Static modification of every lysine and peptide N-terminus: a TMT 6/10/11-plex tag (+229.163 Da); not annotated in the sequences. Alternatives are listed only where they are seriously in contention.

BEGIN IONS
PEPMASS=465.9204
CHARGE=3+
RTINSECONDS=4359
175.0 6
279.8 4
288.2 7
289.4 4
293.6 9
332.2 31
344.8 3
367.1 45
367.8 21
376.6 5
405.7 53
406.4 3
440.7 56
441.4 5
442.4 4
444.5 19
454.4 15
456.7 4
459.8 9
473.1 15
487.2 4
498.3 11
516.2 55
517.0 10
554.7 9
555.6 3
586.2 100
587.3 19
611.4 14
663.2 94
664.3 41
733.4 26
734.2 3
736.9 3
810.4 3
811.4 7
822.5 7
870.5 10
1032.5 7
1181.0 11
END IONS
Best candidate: ENLFM(ox)DLLR (99%)
Error: -2.7 ppm; Share of listed intensity explained: 82%; Backbone bonds with an ion: 7 of 8; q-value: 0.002; Observed mass: 1394.739 Da
What each peak is: 175.0 [y1], 288.2 [y2], 516.2 [y4], 663.2 [y5], 332.2 [y5++], 810.4 [y6], 405.7 [y6++], 473.1 [b2], 586.2 [b3], 293.6 [b3++], 733.4 [b4], 367.1 [b4++], 440.7 [b5++], 498.3 [b6++], 554.7 [b7++], 611.4 [b8++], 459.8 [prec-H2O+++], 517.0 [y4 iso1], 587.3 [b3 iso1], 664.3 [y5 iso1], 734.2 [b4 iso1]

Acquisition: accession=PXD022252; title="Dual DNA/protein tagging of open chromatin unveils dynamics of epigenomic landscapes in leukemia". The biological source of the sample is Homo sapiens. Sample conditions: material: nuclear lysate; extract: streptavidin enrichment of biotin-tagged chromatin proteins. The digestion used trypsin. Peptides were fragmented with CID and the spectra were recorded on LTQ Orbitrap. Fragment m/z values are accurate only to about 0.5.